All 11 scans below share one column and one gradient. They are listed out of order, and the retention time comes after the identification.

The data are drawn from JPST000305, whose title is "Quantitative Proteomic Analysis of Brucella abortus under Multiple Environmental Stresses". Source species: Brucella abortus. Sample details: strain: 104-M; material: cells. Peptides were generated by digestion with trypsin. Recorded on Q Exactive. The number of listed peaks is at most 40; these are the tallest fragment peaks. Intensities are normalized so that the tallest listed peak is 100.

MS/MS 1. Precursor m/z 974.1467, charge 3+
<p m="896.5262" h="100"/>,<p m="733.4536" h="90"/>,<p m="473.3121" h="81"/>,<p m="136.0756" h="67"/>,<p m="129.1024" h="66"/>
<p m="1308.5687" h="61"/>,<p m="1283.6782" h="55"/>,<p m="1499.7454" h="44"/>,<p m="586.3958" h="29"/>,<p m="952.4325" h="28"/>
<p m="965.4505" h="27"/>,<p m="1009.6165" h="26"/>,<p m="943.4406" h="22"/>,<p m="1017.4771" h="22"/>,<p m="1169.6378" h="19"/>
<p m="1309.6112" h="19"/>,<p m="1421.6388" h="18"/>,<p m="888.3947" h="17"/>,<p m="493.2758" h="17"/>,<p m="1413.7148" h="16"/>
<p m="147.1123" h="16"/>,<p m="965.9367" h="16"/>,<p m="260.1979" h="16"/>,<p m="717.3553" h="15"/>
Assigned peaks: 129.10 is y(1)-H2O; 136.08 is immonium Y; 147.11 is y(1); 260.20 is y(2); 473.31 is y(5); 586.40 is y(6); 717.36 is b(7); 733.45 is y(7); 896.53 is y(8); 1009.62 is y(9); 1017.48 is b(10); 1169.64 is y(10); 1283.68 is y(11); 1308.57 is b(13); 1499.75 is y(13)
Ranked matches:
#1 DGKPTFAGNEYAGLSENC(cam)LYFIGGVIK	very strong
RT (min): 71.1

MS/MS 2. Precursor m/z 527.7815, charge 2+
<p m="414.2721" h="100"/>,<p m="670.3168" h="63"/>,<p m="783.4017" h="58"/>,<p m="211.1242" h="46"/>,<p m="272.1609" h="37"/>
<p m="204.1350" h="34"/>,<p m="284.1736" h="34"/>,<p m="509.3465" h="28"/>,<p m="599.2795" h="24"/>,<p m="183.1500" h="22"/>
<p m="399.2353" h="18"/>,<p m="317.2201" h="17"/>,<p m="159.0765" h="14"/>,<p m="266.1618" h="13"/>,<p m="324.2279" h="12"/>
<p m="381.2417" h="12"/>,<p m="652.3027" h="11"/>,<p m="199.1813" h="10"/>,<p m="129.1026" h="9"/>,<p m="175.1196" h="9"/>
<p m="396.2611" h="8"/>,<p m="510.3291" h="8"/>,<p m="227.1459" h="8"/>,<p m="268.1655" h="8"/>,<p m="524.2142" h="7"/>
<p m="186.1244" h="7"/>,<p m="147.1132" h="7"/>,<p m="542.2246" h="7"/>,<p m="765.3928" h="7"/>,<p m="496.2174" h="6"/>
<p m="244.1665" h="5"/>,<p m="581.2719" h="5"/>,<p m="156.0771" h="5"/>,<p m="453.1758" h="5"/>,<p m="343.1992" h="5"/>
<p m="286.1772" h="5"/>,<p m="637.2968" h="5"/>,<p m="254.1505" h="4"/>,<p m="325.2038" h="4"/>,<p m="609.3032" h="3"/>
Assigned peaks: 129.10 is y(1)-H2O; 147.11 is y(1); 159.08 is b(2); 244.17 is a(3); 254.15 is b(3)-H2O; 266.16 is y(2)-H2O; 272.16 is b(3); 284.17 is y(2); 453.18 is int. AEDH; 581.27 is y(5)-H2O; 599.28 is y(5); 652.30 is y(6)-H2O; 670.32 is y(6); 765.39 is y(7)-H2O; 783.40 is y(7)
Ranked matches:
#1 TGIIAAEDHK	very strong
RT (min): 19.0

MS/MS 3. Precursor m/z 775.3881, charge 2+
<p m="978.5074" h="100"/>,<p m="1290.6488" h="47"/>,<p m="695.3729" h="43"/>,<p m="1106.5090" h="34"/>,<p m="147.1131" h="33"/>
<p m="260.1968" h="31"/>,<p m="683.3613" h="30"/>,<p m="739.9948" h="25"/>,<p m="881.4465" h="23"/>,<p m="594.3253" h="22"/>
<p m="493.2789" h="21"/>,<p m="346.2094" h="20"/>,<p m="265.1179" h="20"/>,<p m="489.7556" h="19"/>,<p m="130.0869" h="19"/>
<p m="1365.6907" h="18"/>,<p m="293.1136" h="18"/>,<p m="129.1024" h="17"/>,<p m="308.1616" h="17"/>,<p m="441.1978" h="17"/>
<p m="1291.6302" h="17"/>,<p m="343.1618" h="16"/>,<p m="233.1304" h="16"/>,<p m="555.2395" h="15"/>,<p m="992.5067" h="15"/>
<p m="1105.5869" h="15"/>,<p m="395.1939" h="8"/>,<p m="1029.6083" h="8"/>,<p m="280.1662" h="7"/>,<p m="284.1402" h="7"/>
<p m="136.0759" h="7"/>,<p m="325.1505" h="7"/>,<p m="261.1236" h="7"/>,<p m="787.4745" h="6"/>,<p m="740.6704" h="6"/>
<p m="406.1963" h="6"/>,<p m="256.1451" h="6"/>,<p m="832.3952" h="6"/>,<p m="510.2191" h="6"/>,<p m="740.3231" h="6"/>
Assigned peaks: 129.10 is y(1)-H2O; 130.09 is y(1)-NH3; 147.11 is y(1); 256.15 is int. PW-CO; 284.14 is int. PW; 343.16 is int. LDN; 346.21 is y(3); 441.20 is b(4)-NH3; 489.76 is y(8)^2; 493.28 is y(4); 555.24 is b(5)-NH3; 594.33 is y(5); 695.37 is y(6); 881.45 is y(7); 978.51 is y(8)
Ranked matches:
#1 QTLDNPWTTFAQK	very strong
RT (min): 69.0

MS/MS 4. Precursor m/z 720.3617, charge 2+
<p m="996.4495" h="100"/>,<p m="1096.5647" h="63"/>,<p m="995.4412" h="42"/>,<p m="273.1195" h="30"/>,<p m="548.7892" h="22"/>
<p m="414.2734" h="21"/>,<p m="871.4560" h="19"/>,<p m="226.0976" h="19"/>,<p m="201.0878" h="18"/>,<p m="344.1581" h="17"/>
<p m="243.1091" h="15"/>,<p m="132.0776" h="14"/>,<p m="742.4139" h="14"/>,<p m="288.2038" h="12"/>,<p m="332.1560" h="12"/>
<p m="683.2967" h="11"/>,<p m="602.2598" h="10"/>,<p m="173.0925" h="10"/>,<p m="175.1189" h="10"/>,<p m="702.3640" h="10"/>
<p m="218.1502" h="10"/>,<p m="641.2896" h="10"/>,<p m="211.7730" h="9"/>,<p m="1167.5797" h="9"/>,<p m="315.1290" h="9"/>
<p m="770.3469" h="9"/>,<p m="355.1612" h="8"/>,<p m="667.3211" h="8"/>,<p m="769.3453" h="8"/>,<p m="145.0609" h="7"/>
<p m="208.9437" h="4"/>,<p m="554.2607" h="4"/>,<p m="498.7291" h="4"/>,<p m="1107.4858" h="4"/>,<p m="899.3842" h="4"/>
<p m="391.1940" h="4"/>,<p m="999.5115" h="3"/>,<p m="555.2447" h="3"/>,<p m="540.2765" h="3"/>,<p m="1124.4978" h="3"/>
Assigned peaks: 145.06 is b(2); 218.15 is y(2); 273.12 is b(3); 344.16 is b(4); 355.16 is int. PQE; 414.27 is y(4); 540.28 is y(10)-NH3^2; 548.79 is y(10)^2; 555.24 is int. PQEAE; 683.30 is int. PQEAEQ; 742.41 is y(7); 769.35 is b(8); 871.46 is y(8); 999.51 is y(9); 1096.56 is y(10); 1167.58 is y(11)
Ranked matches:
#1 SGQAPQEAEQPVAK	very strong
Further peaks fit a co-eluting peptide: AENQPEQSYSER (2+, m/z 719.32): 175.12 is y(1); 201.09 is b(2); 315.13 is b(3); 391.19 is y(3); 554.26 is y(4); 641.29 is y(5); 995.44 is y(8)
RT (min): 17.1

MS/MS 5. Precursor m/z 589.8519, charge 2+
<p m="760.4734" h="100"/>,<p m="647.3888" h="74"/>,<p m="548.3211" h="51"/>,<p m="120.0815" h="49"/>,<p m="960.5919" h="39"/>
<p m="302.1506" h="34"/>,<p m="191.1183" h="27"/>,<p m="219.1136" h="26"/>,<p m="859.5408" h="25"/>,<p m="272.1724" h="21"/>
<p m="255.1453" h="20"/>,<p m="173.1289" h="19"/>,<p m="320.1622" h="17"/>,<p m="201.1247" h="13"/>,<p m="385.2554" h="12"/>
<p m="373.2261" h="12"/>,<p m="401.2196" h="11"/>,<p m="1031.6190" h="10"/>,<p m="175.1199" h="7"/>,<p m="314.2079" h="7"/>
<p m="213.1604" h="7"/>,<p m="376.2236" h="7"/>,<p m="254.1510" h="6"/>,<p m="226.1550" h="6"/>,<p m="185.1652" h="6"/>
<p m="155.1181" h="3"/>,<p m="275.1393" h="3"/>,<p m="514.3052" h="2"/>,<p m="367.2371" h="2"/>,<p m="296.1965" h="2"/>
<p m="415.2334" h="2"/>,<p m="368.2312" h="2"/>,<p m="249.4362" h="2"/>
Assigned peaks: 120.08 is immonium F; 173.13 is int. TV-CO; 175.12 is y(1); 185.17 is int. VL-CO; 191.12 is a(2); 201.12 is int. TV; 213.16 is int. VL; 219.11 is b(2); 255.15 is y(2)-NH3; 272.17 is y(2); 296.20 is int. TVL-H2O; 302.15 is b(3)-H2O; 314.21 is int. TVL; 320.16 is b(3); 368.23 is y(3)-NH3; 376.22 is int. LVY; 385.26 is y(3); 401.22 is b(4)-H2O; 514.31 is b(5)-H2O; 548.32 is y(4); 647.39 is y(5); 760.47 is y(6); 859.54 is y(7); 960.59 is y(8); 1031.62 is y(9)
Ranked matches:
#1 FATVLVYIPR	very strong
RT (min): 64.4

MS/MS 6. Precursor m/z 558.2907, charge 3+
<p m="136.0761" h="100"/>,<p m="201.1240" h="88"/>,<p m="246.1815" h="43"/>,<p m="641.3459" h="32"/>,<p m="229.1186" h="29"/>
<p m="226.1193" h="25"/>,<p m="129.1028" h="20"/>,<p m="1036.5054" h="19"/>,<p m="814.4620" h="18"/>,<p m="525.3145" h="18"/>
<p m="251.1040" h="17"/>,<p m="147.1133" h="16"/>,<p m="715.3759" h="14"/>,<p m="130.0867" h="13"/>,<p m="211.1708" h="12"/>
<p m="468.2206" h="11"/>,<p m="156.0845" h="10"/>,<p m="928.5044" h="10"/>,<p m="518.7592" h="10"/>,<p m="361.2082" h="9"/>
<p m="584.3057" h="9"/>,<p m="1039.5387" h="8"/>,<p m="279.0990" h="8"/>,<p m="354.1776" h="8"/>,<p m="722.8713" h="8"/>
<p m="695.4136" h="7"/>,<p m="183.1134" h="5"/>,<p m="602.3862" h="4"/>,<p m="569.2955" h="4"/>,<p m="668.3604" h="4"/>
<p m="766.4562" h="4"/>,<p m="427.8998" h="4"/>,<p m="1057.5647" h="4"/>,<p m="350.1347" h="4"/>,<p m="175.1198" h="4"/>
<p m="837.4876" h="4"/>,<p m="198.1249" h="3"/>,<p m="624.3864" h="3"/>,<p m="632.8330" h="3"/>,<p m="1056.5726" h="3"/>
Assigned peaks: 129.10 is y(1)-H2O; 130.09 is y(1)-NH3; 136.08 is immonium Y; 147.11 is y(1); 198.12 is int. PQ-CO; 201.12 is a(2); 226.12 is int. PQ; 229.12 is b(2); 246.18 is y(2); 354.18 is int. PQQ; 361.21 is y(3); 427.90 is y(11)^3; 468.22 is int. PQQN; 569.30 is int. PDKID; 584.31 is y(10)-NH3^2; 602.39 is y(5); 632.83 is y(11)-NH3^2; 641.35 is y(11)^2; 668.36 is int. PDKIDV; 722.87 is y(12)^2; 814.46 is y(7); 928.50 is y(8); 1039.54 is y(9)-NH3; 1056.57 is y(9)
Ranked matches:
#1 DLYPQQNPDKIDVK	very strong
RT (min): 37.6

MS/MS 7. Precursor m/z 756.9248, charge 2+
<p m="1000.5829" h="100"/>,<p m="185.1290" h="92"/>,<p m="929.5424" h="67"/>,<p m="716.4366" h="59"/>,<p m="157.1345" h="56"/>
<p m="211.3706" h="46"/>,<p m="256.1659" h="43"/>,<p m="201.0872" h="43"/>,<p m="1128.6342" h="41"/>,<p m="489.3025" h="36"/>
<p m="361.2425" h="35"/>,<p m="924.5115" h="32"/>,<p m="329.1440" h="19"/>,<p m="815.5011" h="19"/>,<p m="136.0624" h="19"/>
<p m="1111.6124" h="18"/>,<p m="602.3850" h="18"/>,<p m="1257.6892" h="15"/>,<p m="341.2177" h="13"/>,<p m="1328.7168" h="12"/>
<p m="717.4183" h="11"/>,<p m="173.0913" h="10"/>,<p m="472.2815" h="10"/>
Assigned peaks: 157.13 is a(2); 173.09 is int. AE-CO; 185.13 is b(2); 201.09 is int. AE; 256.17 is b(3); 329.14 is int. AEQ; 361.24 is y(3); 472.28 is y(4)-NH3; 489.30 is y(4); 602.39 is y(5); 716.44 is y(6); 815.50 is y(7); 929.54 is y(8); 1000.58 is y(9); 1111.61 is y(10)-NH3; 1128.63 is y(10); 1257.69 is y(11); 1328.72 is y(12)
Ranked matches:
#1 ALAEQANVNIQTLK	very strong
RT (min): 44.5

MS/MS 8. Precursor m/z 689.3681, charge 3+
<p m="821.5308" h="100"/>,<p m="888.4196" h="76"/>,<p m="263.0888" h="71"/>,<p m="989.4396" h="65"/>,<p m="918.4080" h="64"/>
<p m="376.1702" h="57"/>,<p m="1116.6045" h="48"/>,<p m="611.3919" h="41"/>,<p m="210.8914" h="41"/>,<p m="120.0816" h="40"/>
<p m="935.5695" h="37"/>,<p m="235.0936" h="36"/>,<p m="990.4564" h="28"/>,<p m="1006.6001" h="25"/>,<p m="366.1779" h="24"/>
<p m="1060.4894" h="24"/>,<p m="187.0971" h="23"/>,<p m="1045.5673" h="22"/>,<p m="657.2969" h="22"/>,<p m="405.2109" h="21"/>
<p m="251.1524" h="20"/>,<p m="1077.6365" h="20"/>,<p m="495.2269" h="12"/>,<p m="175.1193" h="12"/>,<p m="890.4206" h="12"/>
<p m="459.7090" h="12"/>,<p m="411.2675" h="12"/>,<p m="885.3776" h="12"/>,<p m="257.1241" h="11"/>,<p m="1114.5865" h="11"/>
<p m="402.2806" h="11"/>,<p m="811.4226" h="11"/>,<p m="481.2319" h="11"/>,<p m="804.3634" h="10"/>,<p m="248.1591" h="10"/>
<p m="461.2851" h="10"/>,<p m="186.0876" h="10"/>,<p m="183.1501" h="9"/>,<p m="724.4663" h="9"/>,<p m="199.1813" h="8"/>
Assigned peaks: 120.08 is immonium F; 186.09 is int. AN; 248.16 is y(2); 257.12 is int. AAN; 366.18 is b(3); 411.27 is y(7)^2; 459.71 is b(9)^2; 461.29 is int. PIHI; 495.23 is b(10)^2; 611.39 is y(5); 657.30 is b(6); 724.47 is y(6); 804.36 is b(7); 821.53 is y(7); 918.41 is b(9); 935.57 is y(8); 989.44 is b(10); 1006.60 is y(9); 1060.49 is b(11); 1077.64 is y(10)
Ranked matches:
#1 DLHSGFFGGAAANPIHILTK	very strong
RT (min): 62.0

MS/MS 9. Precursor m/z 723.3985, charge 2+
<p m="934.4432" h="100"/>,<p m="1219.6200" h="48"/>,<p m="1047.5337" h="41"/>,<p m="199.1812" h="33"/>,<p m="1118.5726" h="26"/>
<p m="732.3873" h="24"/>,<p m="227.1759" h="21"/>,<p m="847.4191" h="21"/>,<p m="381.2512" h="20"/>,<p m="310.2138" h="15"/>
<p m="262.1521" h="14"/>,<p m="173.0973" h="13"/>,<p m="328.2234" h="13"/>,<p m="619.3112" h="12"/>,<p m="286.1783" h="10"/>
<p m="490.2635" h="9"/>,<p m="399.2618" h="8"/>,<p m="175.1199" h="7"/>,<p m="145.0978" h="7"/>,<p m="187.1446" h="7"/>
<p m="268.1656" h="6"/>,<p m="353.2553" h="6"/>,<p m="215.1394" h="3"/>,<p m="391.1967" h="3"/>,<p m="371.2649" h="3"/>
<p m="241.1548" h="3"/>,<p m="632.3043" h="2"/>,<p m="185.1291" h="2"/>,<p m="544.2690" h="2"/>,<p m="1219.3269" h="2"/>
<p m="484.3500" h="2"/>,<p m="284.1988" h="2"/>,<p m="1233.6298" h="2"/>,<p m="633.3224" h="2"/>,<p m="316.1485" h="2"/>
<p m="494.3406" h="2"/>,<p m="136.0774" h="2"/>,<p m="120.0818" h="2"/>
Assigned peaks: 175.12 is y(1); 185.13 is int. AI; 187.14 is int. LT-CO; 199.18 is a(2); 215.14 is int. LT; 227.18 is b(2); 262.15 is y(2); 268.17 is int. LTA-H2O; 286.18 is int. LTA; 310.21 is b(3)-H2O; 316.15 is int. ISD; 328.22 is b(3); 371.26 is a(4); 381.25 is b(4)-H2O; 391.20 is y(3); 399.26 is b(4); 490.26 is y(4); 494.34 is b(5)-H2O; 619.31 is y(5); 732.39 is y(6); 847.42 is y(7); 934.44 is y(8); 1047.53 is y(9); 1118.57 is y(10); 1219.62 is y(11)
Ranked matches:
#1 LLTAISDIEVESR	very strong
RT (min): 56.2

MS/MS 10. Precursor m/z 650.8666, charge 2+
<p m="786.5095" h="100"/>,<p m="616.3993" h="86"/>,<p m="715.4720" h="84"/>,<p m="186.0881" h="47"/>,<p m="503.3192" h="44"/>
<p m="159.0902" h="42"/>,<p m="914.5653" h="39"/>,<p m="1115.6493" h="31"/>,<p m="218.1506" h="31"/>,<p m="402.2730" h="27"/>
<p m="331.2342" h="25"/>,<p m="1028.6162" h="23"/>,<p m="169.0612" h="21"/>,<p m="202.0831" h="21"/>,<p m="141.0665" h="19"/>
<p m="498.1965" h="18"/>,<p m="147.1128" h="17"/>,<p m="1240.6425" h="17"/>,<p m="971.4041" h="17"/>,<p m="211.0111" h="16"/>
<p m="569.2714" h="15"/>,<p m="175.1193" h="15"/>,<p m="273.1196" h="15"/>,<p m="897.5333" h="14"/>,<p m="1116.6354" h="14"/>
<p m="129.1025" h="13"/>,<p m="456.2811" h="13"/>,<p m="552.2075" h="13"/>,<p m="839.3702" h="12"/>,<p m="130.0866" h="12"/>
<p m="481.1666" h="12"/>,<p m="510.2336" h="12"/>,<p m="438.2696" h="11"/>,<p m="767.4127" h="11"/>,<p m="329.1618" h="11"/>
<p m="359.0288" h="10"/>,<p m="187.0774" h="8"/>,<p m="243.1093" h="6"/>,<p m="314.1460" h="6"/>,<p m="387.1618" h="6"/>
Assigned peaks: 129.10 is y(1)-H2O; 130.09 is y(1)-NH3; 147.11 is y(1); 169.06 is b(2)-NH3; 186.09 is b(2); 202.08 is int. NS; 218.15 is y(2); 243.11 is int. NQ; 273.12 is b(3); 314.15 is int. NQA; 331.23 is y(3); 387.16 is b(4); 402.27 is y(4); 498.20 is b(5)-NH3; 503.32 is y(5); 616.40 is y(6); 715.47 is y(7); 786.51 is y(8); 897.53 is y(9)-NH3; 914.57 is y(9); 1028.62 is y(10); 1115.65 is y(11)
Ranked matches:
#1 ANSNQAVLTALAK	very strong
RT (min): 44.0

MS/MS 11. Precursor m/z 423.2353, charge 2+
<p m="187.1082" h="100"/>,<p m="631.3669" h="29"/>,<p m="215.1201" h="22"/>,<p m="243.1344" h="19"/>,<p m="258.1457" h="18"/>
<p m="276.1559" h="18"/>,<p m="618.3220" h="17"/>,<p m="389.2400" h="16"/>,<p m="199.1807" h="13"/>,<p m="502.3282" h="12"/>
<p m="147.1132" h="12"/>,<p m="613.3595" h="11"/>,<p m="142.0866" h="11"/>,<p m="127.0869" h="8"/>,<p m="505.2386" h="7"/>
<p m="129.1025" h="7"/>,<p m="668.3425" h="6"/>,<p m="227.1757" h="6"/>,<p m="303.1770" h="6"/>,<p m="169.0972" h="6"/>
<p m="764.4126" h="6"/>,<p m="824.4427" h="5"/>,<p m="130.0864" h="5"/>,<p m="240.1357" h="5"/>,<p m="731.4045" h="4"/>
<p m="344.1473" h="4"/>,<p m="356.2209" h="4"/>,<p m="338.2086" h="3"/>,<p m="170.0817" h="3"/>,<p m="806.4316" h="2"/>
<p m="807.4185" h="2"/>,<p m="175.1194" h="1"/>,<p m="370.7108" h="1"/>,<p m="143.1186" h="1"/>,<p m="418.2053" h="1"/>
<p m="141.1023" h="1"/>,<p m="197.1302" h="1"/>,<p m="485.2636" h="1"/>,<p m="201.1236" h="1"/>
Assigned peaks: 129.10 is y(1)-H2O; 130.09 is y(1)-NH3; 147.11 is y(1); 187.11 is a(2); 199.18 is int. II-CO; 227.18 is int. II; 243.13 is int. EI; 258.15 is y(2)-H2O; 276.16 is y(2); 338.21 is int. EII-H2O; 344.15 is b(3); 356.22 is int. EII; 389.24 is y(3); 485.26 is int. EIIE; 502.33 is y(4); 613.36 is y(5)-H2O; 631.37 is y(5)
Ranked matches:
#1 DVEIIEK	very strong
RT (min): 32.1